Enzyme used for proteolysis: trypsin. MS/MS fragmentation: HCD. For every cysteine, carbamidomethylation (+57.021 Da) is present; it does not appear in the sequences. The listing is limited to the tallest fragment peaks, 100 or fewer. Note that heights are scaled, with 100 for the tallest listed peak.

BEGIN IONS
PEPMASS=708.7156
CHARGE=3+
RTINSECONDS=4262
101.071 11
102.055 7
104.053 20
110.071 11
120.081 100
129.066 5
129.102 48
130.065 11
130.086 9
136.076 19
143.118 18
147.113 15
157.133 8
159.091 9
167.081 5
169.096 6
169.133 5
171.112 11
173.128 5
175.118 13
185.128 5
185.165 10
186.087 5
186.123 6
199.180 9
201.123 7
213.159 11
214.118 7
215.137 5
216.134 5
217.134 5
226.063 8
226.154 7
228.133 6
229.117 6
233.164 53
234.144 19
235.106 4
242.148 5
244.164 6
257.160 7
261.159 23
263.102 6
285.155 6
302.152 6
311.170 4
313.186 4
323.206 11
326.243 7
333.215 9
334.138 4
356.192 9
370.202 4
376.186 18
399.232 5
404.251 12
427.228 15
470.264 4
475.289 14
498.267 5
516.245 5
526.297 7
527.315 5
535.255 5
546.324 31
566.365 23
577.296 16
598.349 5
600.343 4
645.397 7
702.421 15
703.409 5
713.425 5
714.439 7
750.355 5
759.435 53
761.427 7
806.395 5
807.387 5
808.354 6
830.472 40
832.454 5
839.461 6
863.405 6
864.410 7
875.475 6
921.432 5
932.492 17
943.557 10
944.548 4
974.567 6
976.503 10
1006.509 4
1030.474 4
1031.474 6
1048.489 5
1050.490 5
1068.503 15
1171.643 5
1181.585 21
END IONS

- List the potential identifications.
  1) LFDASSFGKDLLAGGVAAAVSK 0.99

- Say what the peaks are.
  101.071 int. AG-CO, 120.081 imm(F), 129.066 int. AG, 129.102 y1-H2O, 130.086 y1-NH3, 143.118 int. VA-CO, 147.113 y1, 157.133 int. LA-CO, 171.112 int. VA, 185.128 int. LA, 186.087 int. AGG, 186.123 int. GK, 201.123 int. DL-CO, 214.118 int. GGV, 216.134 y2-H2O, 228.133 int. GVA, 229.117 int. DL, 233.164 a2, 234.144 y2, 235.106 int. SF, 242.148 int. LAG, 261.159 b2, 263.102 int. FD, 285.155 int. AGGV, 313.186 int. VAAA, 333.215 y3, 334.138 int. FDA, 376.186 b3, 404.251 y4, 475.289 y5, 516.245 b5-H2O, 546.324 y6, 645.397 y7, 702.421 y8, 759.435 y9, 830.472 y10, 839.461 y18 2+, 932.492 y20 2+, 943.557 y11, 1050.490 b10-H2O, 1068.503 b10, 1181.585 b11

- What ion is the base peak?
  The peak at m/z 120.081 belongs to imm(F), i.e. the immonium ion of phenylalanine.

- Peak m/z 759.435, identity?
  At m/z 759.435 the ion is y9, which denotes the last 9 residues (GGVAAAVSK), charge 1+.

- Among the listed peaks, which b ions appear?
  b2, b3, b10 and b11.